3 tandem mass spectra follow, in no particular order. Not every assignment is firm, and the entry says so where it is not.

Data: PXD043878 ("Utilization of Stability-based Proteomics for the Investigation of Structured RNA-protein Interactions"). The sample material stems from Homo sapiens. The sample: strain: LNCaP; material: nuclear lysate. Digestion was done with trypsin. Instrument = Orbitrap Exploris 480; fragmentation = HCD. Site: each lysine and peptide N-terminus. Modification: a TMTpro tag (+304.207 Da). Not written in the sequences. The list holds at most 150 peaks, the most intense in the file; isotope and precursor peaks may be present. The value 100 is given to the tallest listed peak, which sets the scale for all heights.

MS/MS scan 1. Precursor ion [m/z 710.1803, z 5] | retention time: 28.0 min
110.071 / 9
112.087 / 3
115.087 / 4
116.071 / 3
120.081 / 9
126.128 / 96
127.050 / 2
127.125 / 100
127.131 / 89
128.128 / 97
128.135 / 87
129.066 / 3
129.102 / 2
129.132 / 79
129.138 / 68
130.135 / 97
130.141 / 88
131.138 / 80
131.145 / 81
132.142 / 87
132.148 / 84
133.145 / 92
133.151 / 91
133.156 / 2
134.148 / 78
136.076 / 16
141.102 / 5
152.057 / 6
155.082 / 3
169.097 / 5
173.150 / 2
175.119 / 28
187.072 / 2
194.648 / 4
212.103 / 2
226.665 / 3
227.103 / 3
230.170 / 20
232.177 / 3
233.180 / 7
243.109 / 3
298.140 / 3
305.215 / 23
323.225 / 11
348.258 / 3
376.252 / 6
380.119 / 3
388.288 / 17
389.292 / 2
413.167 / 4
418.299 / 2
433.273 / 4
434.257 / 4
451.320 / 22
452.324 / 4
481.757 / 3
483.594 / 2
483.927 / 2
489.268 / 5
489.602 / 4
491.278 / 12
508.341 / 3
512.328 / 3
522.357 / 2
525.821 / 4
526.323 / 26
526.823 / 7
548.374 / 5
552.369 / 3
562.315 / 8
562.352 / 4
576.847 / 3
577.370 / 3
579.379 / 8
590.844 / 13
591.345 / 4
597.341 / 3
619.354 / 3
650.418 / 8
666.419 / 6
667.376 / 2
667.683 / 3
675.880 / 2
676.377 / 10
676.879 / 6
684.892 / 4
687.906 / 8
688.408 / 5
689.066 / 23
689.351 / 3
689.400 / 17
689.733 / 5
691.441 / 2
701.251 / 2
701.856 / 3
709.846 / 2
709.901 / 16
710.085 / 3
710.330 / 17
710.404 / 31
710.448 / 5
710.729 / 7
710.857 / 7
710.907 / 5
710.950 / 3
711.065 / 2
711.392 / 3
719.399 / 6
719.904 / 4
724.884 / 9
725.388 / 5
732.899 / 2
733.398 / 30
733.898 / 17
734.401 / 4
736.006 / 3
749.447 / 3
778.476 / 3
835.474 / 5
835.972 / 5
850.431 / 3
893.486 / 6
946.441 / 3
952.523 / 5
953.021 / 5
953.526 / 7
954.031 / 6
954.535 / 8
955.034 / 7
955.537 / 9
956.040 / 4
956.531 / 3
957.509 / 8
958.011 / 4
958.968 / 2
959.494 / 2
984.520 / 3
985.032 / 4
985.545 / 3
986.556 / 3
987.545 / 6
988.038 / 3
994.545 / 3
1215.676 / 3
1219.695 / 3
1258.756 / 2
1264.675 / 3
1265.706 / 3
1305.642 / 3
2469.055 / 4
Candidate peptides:
1) ADAGKEGNNPAEN(deam)GDAKTDQAQK (0.90)
Protein: Non-histone chromosomal protein HMG-17 (HMGN2, P05204)
Taxon: Homo sapiens
Peaks accounted for:
| m/z | ion |
|---|---|
| 126.128 | tag reporter |
| 127.125 | tag reporter |
| 127.131 | tag reporter |
| 128.128 | tag reporter |
| 128.135 | tag reporter |
| 129.132 | tag reporter |
| 129.138 | tag reporter |
| 130.135 | tag reporter |
| 130.141 | tag reporter |
| 131.138 | tag reporter |
| 131.145 | tag reporter |
| 132.142 | tag reporter |
| 132.148 | tag reporter |
| 133.145 | tag reporter |
| 133.151 | tag reporter |
| 133.156 | tag reporter |
| 134.148 | tag reporter |
| 298.140 | int. PAE |
| 305.215 | tag ion |
| 348.258 | a1 |
| 376.252 | b1 |
| 413.167 | int. PAEN(deam) |
| 451.320 | y1 |
| 452.324 | y1 13C |
| 489.268 | y6-NH3++ |
| 491.278 | b2 |
| 526.323 | b5++ |
| 526.823 | b5++ 13C |
| 562.315 | b3 |
| 562.352 | y2-NH3 |
| 579.379 | y2 |
| 590.844 | b6++ |
| 591.345 | b6++ 13C |
| 619.354 | b7++ |
| 650.418 | y3 |
| 667.376 | b8-H2O++ |
| 676.377 | b8++ |
| 676.879 | b8++ 13C |
| 724.884 | b9-NH3++ |
| 725.388 | b9-NH3++ 13C |
| 733.398 | b9++ |
| 733.898 | b9++ 13C |
| 734.401 | b9++ 13C2 |
| 749.447 | y8++ |
| 778.476 | y4 |
| 835.474 | y10++ |
| 835.972 | y10++ 13C |
| 957.509 | y12++ |
| 958.011 | y12++ 13C |
| 984.520 | y13-NH3++ |
| 994.545 | y6 |
| 1219.695 | b7-H2O |

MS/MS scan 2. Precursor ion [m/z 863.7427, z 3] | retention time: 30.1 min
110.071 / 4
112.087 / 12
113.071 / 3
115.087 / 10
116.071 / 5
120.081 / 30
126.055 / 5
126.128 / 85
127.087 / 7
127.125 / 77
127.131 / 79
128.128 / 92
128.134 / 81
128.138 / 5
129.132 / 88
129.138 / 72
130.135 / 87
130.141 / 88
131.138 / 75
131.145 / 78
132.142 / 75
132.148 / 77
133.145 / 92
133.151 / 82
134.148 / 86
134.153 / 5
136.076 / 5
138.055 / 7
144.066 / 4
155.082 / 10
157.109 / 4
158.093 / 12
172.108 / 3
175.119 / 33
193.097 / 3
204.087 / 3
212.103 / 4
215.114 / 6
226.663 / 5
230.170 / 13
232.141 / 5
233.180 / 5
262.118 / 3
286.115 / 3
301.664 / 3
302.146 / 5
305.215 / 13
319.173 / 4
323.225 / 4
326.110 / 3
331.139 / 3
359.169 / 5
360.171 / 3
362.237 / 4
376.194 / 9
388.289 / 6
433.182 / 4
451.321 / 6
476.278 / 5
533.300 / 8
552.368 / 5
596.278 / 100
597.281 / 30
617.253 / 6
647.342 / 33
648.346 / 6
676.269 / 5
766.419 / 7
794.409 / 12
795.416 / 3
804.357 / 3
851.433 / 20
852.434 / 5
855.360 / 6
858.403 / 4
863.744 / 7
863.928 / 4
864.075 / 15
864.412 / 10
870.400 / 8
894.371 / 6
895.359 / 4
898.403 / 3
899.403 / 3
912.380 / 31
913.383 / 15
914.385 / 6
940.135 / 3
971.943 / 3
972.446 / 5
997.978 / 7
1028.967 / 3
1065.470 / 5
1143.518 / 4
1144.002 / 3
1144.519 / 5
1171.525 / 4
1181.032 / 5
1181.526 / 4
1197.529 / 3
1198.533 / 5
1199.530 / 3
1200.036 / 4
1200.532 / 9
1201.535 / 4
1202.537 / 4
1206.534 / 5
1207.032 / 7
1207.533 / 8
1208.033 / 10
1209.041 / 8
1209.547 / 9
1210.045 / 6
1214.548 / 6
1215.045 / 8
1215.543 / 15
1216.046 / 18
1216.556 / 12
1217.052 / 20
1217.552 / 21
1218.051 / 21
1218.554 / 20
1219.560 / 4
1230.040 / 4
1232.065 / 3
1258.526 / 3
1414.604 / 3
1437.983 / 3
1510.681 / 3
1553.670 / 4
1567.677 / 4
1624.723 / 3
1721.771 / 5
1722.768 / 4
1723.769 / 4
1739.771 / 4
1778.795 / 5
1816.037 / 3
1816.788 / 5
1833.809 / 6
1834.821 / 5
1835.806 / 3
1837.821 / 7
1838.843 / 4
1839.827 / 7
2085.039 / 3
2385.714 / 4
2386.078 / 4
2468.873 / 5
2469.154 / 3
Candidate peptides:
1) GGGGNFGPGPGSNFR(me)GGSDGYGSGR (0.80)
Peaks accounted for:
| m/z | ion |
|---|---|
| 112.087 | Imm-R-NH3 |
| 120.081 | Imm-F |
| 126.128 | tag reporter |
| 127.087 | int. GP-CO |
| 127.125 | tag reporter |
| 127.131 | tag reporter |
| 128.128 | tag reporter |
| 128.134 | tag reporter |
| 128.138 | tag reporter |
| 129.132 | tag reporter |
| 129.138 | tag reporter |
| 130.135 | tag reporter |
| 130.141 | tag reporter |
| 131.138 | tag reporter |
| 131.145 | tag reporter |
| 132.142 | tag reporter |
| 132.148 | tag reporter |
| 133.145 | tag reporter |
| 133.151 | tag reporter |
| 134.148 | tag reporter |
| 134.153 | tag reporter |
| 136.076 | Imm-Y |
| 155.082 | int. GP |
| 157.109 | y1-H2O |
| 158.093 | y1-NH3 |
| 175.119 | y1 |
| 212.103 | int. GPG |
| 215.114 | y2-NH3 |
| 232.141 | y2 |
| 262.118 | int. NF |
| 286.115 | int. GGGN |
| 302.146 | y3-NH3 |
| 305.215 | tag ion |
| 319.173 | y3 |
| 359.169 | y4-NH3 |
| 362.237 | b1 |
| 376.194 | y4 |
| 476.278 | b3 |
| 533.300 | b4 |
| 596.278 | y6 |
| 597.281 | y6 13C |
| 647.342 | b5 |
| 648.346 | b5 13C |
| 766.419 | a6 |
| 794.409 | b6 |
| 795.416 | b6 13C |
| 851.433 | b7 |
| 852.434 | b7 13C |
| 855.360 | y9 |
| 863.744 | parent+++ |
| 864.075 | parent+++ 13C |
| 864.412 | parent+++ 13C2 |
| 894.371 | y10-H2O |
| 895.359 | y10-NH3 |
| 898.403 | y19++ |
| 912.380 | y10 |
| 913.383 | y10 13C |
| 914.385 | y10 13C2 |
| 971.943 | y20++ |
| 972.446 | y20++ 13C |
| 1028.967 | y21++ |
| 1065.470 | y11-NH3 |
| 1567.677 | y16-NH3 |
| 1624.723 | y17-NH3 |
| 1721.771 | y18-NH3 |
| 1722.768 | y18-NH3 13C |
| 1723.769 | y18-NH3 13C2 |
| 1778.795 | y19-NH3 |

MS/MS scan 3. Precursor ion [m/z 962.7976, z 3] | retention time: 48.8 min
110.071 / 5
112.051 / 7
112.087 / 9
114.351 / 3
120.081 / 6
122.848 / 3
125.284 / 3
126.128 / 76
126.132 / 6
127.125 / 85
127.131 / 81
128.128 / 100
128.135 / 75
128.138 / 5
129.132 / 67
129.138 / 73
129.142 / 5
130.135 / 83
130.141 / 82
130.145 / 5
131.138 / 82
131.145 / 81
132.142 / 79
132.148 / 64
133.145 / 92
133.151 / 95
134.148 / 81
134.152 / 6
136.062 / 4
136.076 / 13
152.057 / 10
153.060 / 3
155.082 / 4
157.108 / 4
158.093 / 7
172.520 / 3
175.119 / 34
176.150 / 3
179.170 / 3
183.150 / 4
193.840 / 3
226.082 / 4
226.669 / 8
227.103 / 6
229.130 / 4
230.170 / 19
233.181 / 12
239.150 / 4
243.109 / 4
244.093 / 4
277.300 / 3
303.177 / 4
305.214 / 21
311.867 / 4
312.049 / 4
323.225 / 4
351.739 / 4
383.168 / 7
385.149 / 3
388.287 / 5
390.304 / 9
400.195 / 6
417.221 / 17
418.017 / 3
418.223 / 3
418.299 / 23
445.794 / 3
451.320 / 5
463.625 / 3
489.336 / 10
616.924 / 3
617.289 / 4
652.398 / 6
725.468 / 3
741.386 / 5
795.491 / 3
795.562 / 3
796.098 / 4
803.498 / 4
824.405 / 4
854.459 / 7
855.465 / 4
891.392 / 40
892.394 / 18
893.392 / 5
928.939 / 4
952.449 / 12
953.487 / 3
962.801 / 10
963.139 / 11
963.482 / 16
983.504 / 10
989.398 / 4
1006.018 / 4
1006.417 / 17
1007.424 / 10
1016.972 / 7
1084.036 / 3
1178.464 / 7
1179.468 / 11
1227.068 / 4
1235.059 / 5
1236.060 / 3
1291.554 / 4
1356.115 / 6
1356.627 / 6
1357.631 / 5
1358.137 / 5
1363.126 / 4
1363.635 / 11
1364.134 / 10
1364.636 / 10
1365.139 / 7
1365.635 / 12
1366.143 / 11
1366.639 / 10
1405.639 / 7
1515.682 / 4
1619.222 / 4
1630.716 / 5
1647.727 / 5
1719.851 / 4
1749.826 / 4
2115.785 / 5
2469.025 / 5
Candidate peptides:
1) IAYSDEVRNELLGDDGNSSENQR via the M+1 peak (0.95)
Protein: Vesicle transport through interaction with t-SNAREs homolog 1A (VTI1A, Q96AJ9)
Taxon: Homo sapiens
Peaks accounted for:
| m/z | ion |
|---|---|
| 112.087 | Imm-R-NH3 |
| 126.128 | tag reporter |
| 126.132 | tag reporter |
| 127.125 | tag reporter |
| 127.131 | tag reporter |
| 128.128 | tag reporter |
| 128.135 | tag reporter |
| 128.138 | tag reporter |
| 129.132 | tag reporter |
| 129.138 | tag reporter |
| 129.142 | tag reporter |
| 130.135 | tag reporter |
| 130.141 | tag reporter |
| 130.145 | tag reporter |
| 131.138 | tag reporter |
| 131.145 | tag reporter |
| 132.142 | tag reporter |
| 132.148 | tag reporter |
| 133.145 | tag reporter |
| 133.151 | tag reporter |
| 134.148 | tag reporter |
| 134.152 | tag reporter |
| 136.076 | Imm-Y |
| 157.108 | y1-H2O |
| 158.093 | y1-NH3 |
| 175.119 | y1 |
| 226.082 | int. NE-H2O |
| 243.109 | int. NQ |
| 244.093 | int. NE |
| 303.177 | y2 |
| 305.214 | tag ion |
| 390.304 | a1 |
| 400.195 | y3-NH3 |
| 417.221 | y3 |
| 418.223 | y3 13C |
| 418.299 | b1 |
| 489.336 | b2 |
| 652.398 | b3 |
| 741.386 | b10++ |
| 854.459 | b5 |
| 855.465 | b5 13C |
| 891.392 | y8 |
| 892.394 | y8 13C |
| 893.392 | y8 13C2 |
| 983.504 | b6 |
| 989.398 | y9-NH3 |
| 1006.417 | y9 |
| 1007.424 | y9 13C |
| 1178.464 | y11 |
| 1179.468 | y11 13C |
| 1291.554 | y12 |
| 1515.682 | y14-H2O |
| 1647.727 | y15 |